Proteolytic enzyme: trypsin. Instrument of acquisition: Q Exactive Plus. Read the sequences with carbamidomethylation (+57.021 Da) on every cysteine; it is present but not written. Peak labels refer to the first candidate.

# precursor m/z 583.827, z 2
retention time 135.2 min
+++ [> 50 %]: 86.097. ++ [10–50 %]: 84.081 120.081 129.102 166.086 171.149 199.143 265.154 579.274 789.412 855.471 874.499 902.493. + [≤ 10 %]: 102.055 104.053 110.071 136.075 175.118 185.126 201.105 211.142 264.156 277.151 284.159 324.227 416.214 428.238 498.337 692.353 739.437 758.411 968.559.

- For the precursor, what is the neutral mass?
  Mass (neutral) 1165.639 Da, computed as (m/z − 1.00728) × 2.

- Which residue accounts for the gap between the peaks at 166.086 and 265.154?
  That is a gap of 99.068, so it matches valine (V) (residue mass 99.068).

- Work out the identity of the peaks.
  84.08 → immonium K-NH3
86.10 → immonium L/I
102.06 → immonium E
120.08 → immonium F
136.08 → immonium Y
166.09 → y1
211.14 → int PL
265.15 → y2
324.23 → int PLI
416.21 → b4
579.27 → b5
789.41 → b7
874.50 → a8
902.49 → b8

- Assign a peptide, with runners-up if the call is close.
  TGEKYPLIVF
Match confidence: 0.99
Runners-up: none found

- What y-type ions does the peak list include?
  y1 and y2.